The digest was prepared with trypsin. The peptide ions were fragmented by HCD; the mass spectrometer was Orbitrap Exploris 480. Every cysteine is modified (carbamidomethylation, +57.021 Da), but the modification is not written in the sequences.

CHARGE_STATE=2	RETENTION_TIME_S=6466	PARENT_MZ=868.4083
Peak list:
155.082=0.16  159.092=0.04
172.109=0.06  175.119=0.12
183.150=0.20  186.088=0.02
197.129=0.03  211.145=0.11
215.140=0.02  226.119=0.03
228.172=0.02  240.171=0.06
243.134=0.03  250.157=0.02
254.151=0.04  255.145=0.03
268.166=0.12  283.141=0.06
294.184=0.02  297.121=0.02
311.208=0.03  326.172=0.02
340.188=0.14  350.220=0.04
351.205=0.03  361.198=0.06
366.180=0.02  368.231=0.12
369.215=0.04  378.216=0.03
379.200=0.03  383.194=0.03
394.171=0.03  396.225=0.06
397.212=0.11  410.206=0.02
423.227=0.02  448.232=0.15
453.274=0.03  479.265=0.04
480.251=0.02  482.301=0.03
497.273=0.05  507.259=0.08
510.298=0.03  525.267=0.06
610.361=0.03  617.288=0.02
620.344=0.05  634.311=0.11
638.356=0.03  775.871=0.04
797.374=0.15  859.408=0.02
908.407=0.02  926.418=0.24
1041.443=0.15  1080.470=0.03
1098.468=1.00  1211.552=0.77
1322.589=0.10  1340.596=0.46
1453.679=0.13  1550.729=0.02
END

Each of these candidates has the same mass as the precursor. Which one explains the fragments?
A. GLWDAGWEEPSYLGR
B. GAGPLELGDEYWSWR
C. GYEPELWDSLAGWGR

It's B: GAGPLELGDEYWSWR. Ion matches (b and y): 1 for A, 18 for B and 1 for C.

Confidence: 99%
Ion assignments: 1098.468 y8, 1211.552 y9, 1340.596 y10, 926.418 y6, 183.150 int(PL-CO), 155.082 int(GP), 1041.443 y7, 448.232 y3, 797.374 y5, 340.188 int(PLE), 1453.679 y11, 175.119 y1, 268.166 int(GPL), 368.231 a5, 634.311 y4, 211.145 int(PL), 397.212 int(GPLE), 1322.589 y10-H2O, 507.259 b6-H2O, 396.225 b5, 361.198 y2, 525.267 b6, 283.141 b4, 497.273 a6, 620.344 b7-H2O, 775.871 y12++, 159.092 imm. W, 226.119 int(AGP), 453.274 int(PLEL), 243.134 int(LE), 378.216 b5-H2O, 610.361 a7, 638.356 b7, 255.145 a4, 186.088 b3, 1550.729 y12, 617.288 y4-NH3, 215.140 int(LE-CO), 859.408 prec-H2O++, 908.407 y6-H2O